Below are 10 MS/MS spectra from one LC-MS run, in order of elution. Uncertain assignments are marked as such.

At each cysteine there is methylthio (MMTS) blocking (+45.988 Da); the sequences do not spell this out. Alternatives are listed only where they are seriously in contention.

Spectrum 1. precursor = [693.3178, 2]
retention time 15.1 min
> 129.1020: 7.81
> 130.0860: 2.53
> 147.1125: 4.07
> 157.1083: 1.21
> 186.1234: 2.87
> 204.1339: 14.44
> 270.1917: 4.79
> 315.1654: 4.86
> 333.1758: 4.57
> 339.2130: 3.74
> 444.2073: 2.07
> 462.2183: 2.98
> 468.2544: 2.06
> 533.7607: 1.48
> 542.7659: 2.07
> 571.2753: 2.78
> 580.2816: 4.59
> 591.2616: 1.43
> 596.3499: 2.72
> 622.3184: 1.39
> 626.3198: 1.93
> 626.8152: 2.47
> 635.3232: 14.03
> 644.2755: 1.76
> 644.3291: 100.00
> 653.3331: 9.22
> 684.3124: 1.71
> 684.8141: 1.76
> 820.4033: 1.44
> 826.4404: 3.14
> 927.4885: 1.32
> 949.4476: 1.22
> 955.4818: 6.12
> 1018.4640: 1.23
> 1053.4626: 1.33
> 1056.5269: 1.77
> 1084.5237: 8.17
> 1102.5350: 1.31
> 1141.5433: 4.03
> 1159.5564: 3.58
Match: RLS(+79.97)EKTEEEGK
Posterior probability: 99%
Close rivals: none
Ion assignments: {"147.1125": "y1 +K", "204.1339": "y2 +G", "333.1758": "y3 +E", "462.2183": "y4 +E", "591.2616": "y5 +E", "820.4033": "y7 +KT", "949.4476": "y8 +E", "270.1917": "b2 +RL", "1053.4626": "b8", "129.1020": "y1-H2O", "130.0860": "y1-NH3", "186.1234": "y2-H2O", "315.1654": "y3-H2O", "444.2073": "y4-H2O", "1018.4640": "y9-H3PO4", "339.2130": "b3-H3PO4", "468.2544": "b4-H3PO4", "596.3499": "b5-H3PO4", "826.4404": "b7-H3PO4", "955.4818": "b8-H3PO4", "1084.5237": "b9-H3PO4", "542.7659": "b9-H3PO4²⁺", "1141.5433": "b10-H3PO4", "571.2753": "b10-H3PO4²⁺", "644.3291": "parent-H3PO4²⁺", "684.3124": "parent-H2O²⁺", "684.8141": "parent-H2O²⁺ 13C"}

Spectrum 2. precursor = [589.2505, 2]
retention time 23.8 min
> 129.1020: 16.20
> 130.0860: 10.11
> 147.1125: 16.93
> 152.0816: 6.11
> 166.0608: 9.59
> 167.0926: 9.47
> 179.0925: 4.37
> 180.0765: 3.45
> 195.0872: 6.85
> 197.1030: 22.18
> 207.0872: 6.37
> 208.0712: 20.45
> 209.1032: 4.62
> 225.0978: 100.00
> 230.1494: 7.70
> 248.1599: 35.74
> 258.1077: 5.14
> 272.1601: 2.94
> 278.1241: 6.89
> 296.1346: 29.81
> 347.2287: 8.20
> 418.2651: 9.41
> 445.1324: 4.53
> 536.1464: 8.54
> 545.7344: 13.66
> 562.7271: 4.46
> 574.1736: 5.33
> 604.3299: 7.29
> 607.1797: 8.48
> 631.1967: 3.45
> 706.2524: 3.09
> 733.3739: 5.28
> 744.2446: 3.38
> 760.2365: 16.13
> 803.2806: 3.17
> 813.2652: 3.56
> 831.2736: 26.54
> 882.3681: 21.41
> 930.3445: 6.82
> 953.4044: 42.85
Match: SHACEGEAVTK
Posterior probability: 99%
Close rivals: none
Ion assignments: {"147.1125": "y1 +K", "248.1599": "y2 +T", "347.2287": "y3 +V", "418.2651": "y4 +A", "604.3299": "y6 +GE", "733.3739": "y7 +E", "882.3681": "y8 +C", "953.4044": "y9 +A", "545.7344": "y10²⁺ +H", "225.0978": "b2 +SH", "296.1346": "b3 +A", "445.1324": "b4 +C", "574.1736": "b5 +E", "631.1967": "b6 +G", "760.2365": "b7 +E", "831.2736": "b8 +A", "930.3445": "b9 +V", "129.1020": "y1-H2O", "130.0860": "y1-NH3", "230.1494": "y2-H2O", "207.0872": "b2-H2O", "278.1241": "b3-H2O", "813.2652": "b8-H2O", "197.1030": "a2", "803.2806": "a8", "209.1032": "int HA", "258.1077": "int GEA", "272.1601": "int AVT"}

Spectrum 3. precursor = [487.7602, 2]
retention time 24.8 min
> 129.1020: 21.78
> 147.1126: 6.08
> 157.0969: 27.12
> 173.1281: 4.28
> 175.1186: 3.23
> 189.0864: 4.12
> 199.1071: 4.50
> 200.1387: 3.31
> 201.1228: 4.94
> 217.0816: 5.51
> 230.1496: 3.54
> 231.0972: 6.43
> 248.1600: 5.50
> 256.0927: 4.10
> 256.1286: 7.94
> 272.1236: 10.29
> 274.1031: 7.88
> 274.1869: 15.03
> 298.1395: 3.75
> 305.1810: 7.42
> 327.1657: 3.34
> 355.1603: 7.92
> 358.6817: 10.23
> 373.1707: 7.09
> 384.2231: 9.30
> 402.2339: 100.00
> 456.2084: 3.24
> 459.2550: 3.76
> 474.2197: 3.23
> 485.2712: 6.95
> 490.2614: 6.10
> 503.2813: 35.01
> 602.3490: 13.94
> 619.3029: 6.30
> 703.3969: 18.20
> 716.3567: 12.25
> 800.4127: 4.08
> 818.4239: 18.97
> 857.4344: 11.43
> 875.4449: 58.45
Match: VGDTVTPGTK
Posterior probability: 99%
Close rivals: none
Ion assignments: {"147.1126": "y1 +K", "248.1600": "y2 +T", "305.1810": "y3 +G", "402.2339": "y4 +P", "503.2813": "y5 +T", "602.3490": "y6 +V", "703.3969": "y7 +T", "818.4239": "y8 +D", "875.4449": "y9 +G", "157.0969": "b2 +VG", "272.1236": "b3 +D", "373.1707": "b4 +T", "230.1496": "y2-H2O", "384.2231": "y4-H2O", "485.2712": "y5-H2O", "800.4127": "y8-H2O", "857.4344": "y9-H2O", "355.1603": "b4-H2O", "129.1020": "a2", "173.1281": "int TV-CO", "189.0864": "int DT-CO", "199.1071": "int TP", "201.1228": "int TV", "217.0816": "int DT", "256.0927": "int GDT-H2O", "256.1286": "int TPG", "274.1031": "int GDT"}

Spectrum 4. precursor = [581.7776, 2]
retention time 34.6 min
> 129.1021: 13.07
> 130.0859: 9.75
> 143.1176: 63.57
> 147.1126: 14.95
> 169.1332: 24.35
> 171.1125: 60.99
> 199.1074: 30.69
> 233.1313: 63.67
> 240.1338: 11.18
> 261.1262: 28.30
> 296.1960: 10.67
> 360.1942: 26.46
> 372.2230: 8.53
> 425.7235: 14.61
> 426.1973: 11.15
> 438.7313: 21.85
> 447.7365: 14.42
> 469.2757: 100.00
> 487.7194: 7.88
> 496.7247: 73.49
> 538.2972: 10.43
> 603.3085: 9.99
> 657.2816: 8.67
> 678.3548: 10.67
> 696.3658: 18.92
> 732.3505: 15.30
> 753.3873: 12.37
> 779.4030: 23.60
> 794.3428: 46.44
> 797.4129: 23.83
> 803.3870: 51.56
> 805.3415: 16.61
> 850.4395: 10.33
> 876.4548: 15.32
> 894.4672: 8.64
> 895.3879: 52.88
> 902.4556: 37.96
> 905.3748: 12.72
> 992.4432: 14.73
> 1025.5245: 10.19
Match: AVPTGTS(+79.97)PPQK
Posterior probability: 98%
Close rivals: none
Ion assignments: {"147.1126": "y1 +K", "372.2230": "y3 +PQ", "469.2757": "y4 +P", "794.3428": "y7 +GTS(+79.97)", "895.3879": "y8 +T", "992.4432": "y9 +P", "496.7247": "y9²⁺", "171.1125": "b2 +AV", "129.1021": "y1-H2O", "130.0859": "y1-NH3", "538.2972": "y5-H3PO4", "696.3658": "y7-H3PO4", "797.4129": "y8-H3PO4", "894.4672": "y9-H3PO4", "447.7365": "y9-H3PO4²⁺", "487.7194": "y9-H2O²⁺", "143.1176": "a2", "199.1074": "int PT"}

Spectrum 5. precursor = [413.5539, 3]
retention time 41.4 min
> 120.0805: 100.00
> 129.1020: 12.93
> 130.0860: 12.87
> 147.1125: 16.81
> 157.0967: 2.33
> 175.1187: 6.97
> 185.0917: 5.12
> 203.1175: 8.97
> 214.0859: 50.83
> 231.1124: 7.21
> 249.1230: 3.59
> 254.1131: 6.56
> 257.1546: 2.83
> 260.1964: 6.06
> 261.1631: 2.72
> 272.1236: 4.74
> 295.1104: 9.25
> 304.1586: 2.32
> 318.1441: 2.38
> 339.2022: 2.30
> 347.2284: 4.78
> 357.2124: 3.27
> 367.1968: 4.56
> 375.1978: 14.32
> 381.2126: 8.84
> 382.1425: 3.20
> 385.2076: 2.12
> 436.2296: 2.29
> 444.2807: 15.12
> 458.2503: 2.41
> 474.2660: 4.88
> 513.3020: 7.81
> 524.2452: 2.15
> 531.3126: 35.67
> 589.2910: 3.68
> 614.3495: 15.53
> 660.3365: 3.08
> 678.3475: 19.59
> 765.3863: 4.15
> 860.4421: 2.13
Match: AAVHGLTDVAER
Posterior probability: 95%
Close rivals: none
Ion assignments: {"175.1187": "y1 +R", "304.1586": "y2 +E", "375.1978": "y3 +A", "474.2660": "y4 +V", "589.2910": "y5 +D", "860.4421": "y8 +GLT", "436.2296": "b5", "765.3863": "b8 +LTD"}

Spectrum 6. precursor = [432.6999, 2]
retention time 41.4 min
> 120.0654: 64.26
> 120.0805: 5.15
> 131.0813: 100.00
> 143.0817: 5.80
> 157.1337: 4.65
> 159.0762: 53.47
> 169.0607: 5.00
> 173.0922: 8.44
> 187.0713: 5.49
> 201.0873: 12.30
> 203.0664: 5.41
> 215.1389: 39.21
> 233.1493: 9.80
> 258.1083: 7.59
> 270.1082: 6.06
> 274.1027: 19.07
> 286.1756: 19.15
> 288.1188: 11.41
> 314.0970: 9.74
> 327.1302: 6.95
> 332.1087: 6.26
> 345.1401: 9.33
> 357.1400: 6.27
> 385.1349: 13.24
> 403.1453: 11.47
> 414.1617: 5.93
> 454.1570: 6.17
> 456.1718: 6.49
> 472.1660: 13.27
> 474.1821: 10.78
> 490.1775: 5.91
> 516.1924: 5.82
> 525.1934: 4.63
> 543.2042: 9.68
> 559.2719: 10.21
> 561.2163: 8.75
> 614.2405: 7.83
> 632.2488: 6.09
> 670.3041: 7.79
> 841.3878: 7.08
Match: SAESDAALT
Posterior probability: 99%
Close rivals: none
Ion assignments: {"120.0654": "y1 +T", "233.1493": "y2 +L", "159.0762": "b2 +SA", "288.1188": "b3 +E", "490.1775": "b5 +SD", "561.2163": "b6 +A", "632.2488": "b7 +A", "215.1389": "y2-H2O", "286.1756": "y3-H2O", "559.2719": "y6-H2O", "270.1082": "b3-H2O", "357.1400": "b4-H2O", "472.1660": "b5-H2O", "543.2042": "b6-H2O", "614.2405": "b7-H2O", "131.0813": "a2", "143.0817": "int AA", "173.0922": "int AE-CO", "187.0713": "int DA", "201.0873": "int AE", "203.0664": "int SD", "258.1083": "int DAA", "274.1027": "int SDA", "314.0970": "int ESD-H2O", "332.1087": "int ESD", "345.1401": "int SDAA", "403.1453": "int AESD"}

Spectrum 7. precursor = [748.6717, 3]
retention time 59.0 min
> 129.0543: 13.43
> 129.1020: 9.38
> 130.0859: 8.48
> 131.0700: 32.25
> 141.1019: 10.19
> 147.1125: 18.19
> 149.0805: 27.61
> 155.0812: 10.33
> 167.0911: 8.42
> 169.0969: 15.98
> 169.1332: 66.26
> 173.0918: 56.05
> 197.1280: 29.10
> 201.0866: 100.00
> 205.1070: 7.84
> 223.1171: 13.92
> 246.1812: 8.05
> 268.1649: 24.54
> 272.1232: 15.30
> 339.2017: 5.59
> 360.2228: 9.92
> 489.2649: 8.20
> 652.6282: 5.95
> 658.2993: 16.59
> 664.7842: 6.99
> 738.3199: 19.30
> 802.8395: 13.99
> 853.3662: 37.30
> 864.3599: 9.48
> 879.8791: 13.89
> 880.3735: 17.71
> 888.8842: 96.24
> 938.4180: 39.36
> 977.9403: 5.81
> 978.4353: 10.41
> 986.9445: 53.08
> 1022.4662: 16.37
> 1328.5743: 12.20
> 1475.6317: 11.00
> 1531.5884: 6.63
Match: none found

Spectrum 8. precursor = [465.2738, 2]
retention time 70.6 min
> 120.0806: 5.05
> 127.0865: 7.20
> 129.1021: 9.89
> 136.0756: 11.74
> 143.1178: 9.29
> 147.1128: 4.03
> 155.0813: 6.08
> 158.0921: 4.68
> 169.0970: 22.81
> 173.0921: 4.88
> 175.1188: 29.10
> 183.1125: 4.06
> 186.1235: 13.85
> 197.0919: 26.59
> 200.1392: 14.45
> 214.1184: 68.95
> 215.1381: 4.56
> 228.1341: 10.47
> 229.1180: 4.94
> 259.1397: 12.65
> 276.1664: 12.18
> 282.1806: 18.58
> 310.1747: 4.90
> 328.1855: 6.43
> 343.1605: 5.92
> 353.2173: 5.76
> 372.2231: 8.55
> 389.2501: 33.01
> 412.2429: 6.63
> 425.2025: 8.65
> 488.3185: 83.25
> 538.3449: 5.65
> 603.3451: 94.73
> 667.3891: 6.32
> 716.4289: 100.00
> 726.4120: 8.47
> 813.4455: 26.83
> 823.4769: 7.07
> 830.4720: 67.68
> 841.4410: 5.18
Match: VNLDVLTR
Posterior probability: 99%
Close rivals: none
Ion assignments: {"175.1188": "y1 +R", "276.1664": "y2 +T", "389.2501": "y3 +L", "488.3185": "y4 +V", "603.3451": "y5 +D", "716.4289": "y6 +L", "830.4720": "y7 +N", "214.1184": "b2 +VN", "158.0921": "y1-NH3", "259.1397": "y2-NH3", "372.2231": "y3-NH3", "813.4455": "y7-NH3", "197.0919": "b2-NH3", "310.1747": "b3-NH3", "425.2025": "b4-NH3", "186.1235": "a2", "200.1392": "int NL-CO", "215.1381": "int LT", "228.1341": "int NL", "229.1180": "int LD", "328.1855": "int LDV", "343.1605": "int NLD"}

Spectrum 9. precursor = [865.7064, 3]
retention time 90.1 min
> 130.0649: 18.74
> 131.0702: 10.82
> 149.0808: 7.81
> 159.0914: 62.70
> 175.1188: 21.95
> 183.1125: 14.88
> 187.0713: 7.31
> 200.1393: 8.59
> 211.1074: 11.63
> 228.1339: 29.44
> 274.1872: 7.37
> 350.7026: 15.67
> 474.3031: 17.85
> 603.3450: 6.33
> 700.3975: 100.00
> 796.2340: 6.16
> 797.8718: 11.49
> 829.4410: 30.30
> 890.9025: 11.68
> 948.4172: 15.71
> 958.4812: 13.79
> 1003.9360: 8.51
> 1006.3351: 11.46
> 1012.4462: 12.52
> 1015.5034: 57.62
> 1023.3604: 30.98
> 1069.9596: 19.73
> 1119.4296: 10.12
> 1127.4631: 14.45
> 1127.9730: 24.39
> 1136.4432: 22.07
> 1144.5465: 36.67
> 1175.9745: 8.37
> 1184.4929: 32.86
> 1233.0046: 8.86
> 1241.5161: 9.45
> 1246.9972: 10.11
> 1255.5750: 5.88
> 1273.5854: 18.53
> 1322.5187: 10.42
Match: LNNDDQDADLWEEGEEPETVVR, carrying a sodium ion in place of a proton (+21.982 Da) at an undetermined site
Posterior probability: 90%
Close rivals: none
Ion assignments: {"175.1188": "y1 +R", "274.1872": "y2 +V", "474.3031": "y4 +TV", "603.3450": "y5 +E", "700.3975": "y6 +P", "350.7026": "y6²⁺", "829.4410": "y7 +E", "958.4812": "y8 +E", "1015.5034": "y9 +G", "1144.5465": "y10 +E", "1273.5854": "y11 +E", "890.9025": "y15²⁺", "948.4172": "y16²⁺ +D", "1012.4462": "y17²⁺ +Q", "1069.9596": "y18²⁺ +D", "1127.4631": "y19²⁺ +D", "1184.4929": "y20²⁺ +N", "1241.5161": "y21²⁺ +N", "228.1339": "b2 +LN", "1023.3604": "b9", "1136.4432": "b10 +L", "1322.5187": "b11 +W", "1255.5750": "y11-H2O", "1003.9360": "y17-NH3²⁺", "1175.9745": "y20-NH3²⁺", "1233.0046": "y21-NH3²⁺", "211.1074": "b2-NH3", "1006.3351": "b9-NH3", "200.1393": "a2", "187.0713": "int DA", "159.0914": "immonium W", "1127.9730": "y19²⁺ 13C"}

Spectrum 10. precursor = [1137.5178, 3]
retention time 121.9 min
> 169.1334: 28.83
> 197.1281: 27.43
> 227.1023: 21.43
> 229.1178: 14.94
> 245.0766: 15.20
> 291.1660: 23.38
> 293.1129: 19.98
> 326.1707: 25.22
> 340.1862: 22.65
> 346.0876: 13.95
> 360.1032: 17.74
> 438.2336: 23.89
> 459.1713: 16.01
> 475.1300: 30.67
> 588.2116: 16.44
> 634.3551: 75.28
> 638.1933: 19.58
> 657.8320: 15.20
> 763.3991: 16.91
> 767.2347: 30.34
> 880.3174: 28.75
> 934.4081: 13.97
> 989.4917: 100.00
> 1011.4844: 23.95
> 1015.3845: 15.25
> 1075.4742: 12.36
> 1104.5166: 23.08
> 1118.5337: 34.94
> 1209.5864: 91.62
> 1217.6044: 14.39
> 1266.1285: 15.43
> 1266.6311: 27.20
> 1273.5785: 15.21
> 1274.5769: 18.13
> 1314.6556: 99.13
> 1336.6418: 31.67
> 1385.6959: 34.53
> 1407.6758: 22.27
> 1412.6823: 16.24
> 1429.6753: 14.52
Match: IDDDEYEIPELVESEQVAPVEPEEPVFSGK and a sodium ion in place of a proton (+21.982 Da), position not fixed by the fragments
Posterior probability: 40%
Close rivals: none
Ion assignments: {"291.1660": "y3 +SGK", "438.2336": "y4 +F", "634.3551": "y6 +PV", "763.3991": "y7 +E", "989.4917": "y9 +PE", "1118.5337": "y10 +E", "1217.6044": "y11 +V", "1314.6556": "y12 +P", "657.8320": "y12²⁺", "1385.6959": "y13 +A", "1209.5864": "y22²⁺", "1266.1285": "y23²⁺ +I", "229.1178": "b2 +ID", "459.1713": "b4 +DD", "588.2116": "b5 +E", "880.3174": "b7 +YE", "169.1334": "int PV-CO", "197.1281": "int PV", "227.1023": "int PE", "245.0766": "int DE", "293.1129": "int EY", "326.1707": "int PVE", "340.1862": "int EIP", "346.0876": "int DDD", "360.1032": "int DDE", "475.1300": "int DDDE", "1266.6311": "y23²⁺ 13C"}

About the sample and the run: Organism of origin: Marchantia polymorpha. enzyme=trypsin. MS2 spectra: HCD, acquired on Orbitrap Exploris 480.